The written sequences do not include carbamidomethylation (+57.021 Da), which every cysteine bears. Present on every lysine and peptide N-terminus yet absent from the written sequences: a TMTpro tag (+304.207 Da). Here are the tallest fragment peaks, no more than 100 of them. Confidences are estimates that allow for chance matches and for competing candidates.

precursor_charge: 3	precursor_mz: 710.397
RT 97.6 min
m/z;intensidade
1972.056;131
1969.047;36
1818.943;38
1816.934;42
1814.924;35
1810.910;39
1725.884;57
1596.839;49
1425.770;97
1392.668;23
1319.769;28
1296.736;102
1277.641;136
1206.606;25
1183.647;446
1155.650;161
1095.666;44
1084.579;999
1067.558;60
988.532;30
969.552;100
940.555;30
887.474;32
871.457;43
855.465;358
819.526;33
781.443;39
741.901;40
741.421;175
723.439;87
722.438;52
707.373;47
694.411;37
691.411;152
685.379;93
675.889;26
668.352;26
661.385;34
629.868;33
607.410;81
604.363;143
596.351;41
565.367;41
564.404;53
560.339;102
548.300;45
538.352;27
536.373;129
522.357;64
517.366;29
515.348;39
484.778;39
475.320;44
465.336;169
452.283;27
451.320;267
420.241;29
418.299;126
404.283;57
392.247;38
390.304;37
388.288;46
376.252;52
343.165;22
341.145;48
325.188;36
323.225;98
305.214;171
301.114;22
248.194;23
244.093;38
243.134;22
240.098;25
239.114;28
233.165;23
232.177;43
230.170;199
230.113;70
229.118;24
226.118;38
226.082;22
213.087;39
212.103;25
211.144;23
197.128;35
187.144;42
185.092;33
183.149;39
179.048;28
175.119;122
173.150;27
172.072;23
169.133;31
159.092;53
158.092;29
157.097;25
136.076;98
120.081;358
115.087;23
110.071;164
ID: KDAATYWPLNWR, probability 90%
Modifications: only the fixed ones; Share of listed intensity explained: 11%; Bonds covered: 7 of 11; Protein: Putative E3 ubiquitin-protein ligase UBR7 (Ubr7, Q8BU04); Position in protein: 299-310; Precursor neutral mass: 2128.169 Da; Residues whose order the peaks leave open: A4-T5, P8-W11
Fragment annotation: 136.076: immonium Y | 158.092: y1-17 | 159.092: immonium W | 175.119: y1 | 305.214: tag ion | 629.868: b6(2+) | 668.352: y5-17 | 685.379: y5 | 871.457: y6 | 1095.666: b5 | 1206.606: y9 | 1277.641: y10 | 1392.668: y11

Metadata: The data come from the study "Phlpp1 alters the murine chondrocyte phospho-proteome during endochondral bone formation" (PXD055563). The biological source of the sample is Mus musculus. Experimental condition: material: chondrocytes; extract: total protein (unenriched); fraction: 08. Digestion enzyme: trypsin. Recorded on Orbitrap Fusion Lumos.